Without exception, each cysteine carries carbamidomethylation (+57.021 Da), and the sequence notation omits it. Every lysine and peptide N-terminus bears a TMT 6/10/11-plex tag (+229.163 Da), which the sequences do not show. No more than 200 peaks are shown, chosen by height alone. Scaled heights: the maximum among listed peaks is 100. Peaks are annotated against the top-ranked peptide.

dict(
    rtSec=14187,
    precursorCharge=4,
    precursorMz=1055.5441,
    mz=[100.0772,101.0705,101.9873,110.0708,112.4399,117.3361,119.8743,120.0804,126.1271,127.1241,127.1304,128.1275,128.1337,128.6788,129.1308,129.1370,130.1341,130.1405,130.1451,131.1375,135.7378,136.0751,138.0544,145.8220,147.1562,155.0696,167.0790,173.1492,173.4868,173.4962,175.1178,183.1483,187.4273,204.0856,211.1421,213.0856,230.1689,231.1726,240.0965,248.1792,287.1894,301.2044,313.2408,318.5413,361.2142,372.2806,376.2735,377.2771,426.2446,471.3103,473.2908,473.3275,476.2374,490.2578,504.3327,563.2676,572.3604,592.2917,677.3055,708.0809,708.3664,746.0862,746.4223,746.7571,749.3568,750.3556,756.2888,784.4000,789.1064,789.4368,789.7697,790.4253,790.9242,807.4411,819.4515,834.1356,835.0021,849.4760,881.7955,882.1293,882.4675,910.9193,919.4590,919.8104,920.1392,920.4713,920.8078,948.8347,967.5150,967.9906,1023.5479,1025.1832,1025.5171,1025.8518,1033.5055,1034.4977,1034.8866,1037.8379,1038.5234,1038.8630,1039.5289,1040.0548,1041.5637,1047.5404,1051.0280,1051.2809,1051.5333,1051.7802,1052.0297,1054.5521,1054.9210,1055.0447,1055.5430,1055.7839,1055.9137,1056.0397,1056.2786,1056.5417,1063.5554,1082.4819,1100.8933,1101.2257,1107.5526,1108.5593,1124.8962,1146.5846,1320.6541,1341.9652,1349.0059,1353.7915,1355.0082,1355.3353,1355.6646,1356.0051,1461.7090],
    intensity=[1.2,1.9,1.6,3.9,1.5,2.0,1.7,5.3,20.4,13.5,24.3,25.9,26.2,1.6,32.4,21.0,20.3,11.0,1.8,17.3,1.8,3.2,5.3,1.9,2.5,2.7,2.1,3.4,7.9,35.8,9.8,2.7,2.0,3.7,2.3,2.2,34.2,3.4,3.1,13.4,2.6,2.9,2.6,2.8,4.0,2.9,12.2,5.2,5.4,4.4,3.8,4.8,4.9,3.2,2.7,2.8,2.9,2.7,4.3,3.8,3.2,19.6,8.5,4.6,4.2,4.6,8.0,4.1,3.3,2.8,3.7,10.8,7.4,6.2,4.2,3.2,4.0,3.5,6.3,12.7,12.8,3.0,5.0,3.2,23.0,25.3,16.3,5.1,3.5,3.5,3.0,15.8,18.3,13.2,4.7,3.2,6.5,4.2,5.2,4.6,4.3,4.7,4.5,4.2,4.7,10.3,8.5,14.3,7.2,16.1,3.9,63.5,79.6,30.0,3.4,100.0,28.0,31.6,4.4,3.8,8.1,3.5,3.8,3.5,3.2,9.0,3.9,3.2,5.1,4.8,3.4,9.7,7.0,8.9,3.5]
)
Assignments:
175.12 y1
361.21 y3
490.26 y4
749.36 y6
919.46 y8
1033.51 y9
1146.58 y10
1320.65 y21++
287.19 b1
471.31 b3
572.36 b4
1107.55 b8
790.43 b10++
746.09 b14+++
789.11 b15+++
881.80 b17+++
920.14 b18+++
1025.18 b21+++
1100.89 b23+++
1349.01 b30+++
372.28 a2
1051.03 parent-H2O++++
1051.28 parent-NH3++++
101.07 imm(Q)
120.08 imm(F)
136.08 imm(Y)
230.17 cleaved tag
126.13 reporter
127.12 reporter
127.13 reporter
128.13 reporter
128.13 reporter
129.13 reporter
129.14 reporter
130.13 reporter
130.14 reporter
130.15 reporter
131.14 reporter
231.17 cleaved tag M+1
746.42 b14+++ M+1
746.76 b14+++ M+2
789.44 b15+++ M+1
789.77 b15+++ M+2
790.92 b10++ M+1
882.13 b17+++ M+1
882.47 b17+++ M+2
920.47 b18+++ M+1
920.81 b18+++ M+2
1025.52 b21+++ M+1
1025.85 b21+++ M+2
1051.53 parent-NH3++++ M+1
1051.78 parent-NH3++++ M+2
1052.03 parent-NH3++++ M+3
1101.23 b23+++ M+1
1108.56 b8 M+1
ID: GLATFCLDKDALKDEYDDLSDLNAVQMESVR, very high, 99%
Formula: C174[13C]12H299N42[15N]3O61S2
Calculated mass: 4218.1433 Da
Error: +0.9 ppm
Protein: Membrane-associated progesterone receptor component 1 (PGRMC2, A0A4X1VFE0)
Residues: 352-382
Species: Sus scrofa
Measured neutral mass: 4218.147 Da
Residues whose order the peaks leave open: L2-A3, F5-D8, K9-D10, A11-D14, Y16-D17, L19-D21, A24-V25, Q26-M27, S29-V30

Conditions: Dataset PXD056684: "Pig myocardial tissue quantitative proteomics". Taxonomy: Sus scrofa domesticus. Myocardial proteins were digested with trypsin on 30K filters and labelled with TMT10plex. Peptides were separated on a 50 cm C18 nano-column with a 300 min gradient and analysed on an Orbitrap Fusion by DDA with HCD fragmentation. Experimental condition: strain: Large White; material: myocardial tissue. Cleaved with trypsin. The peptide ions were fragmented by HCD; the mass spectrometer was Orbitrap Fusion.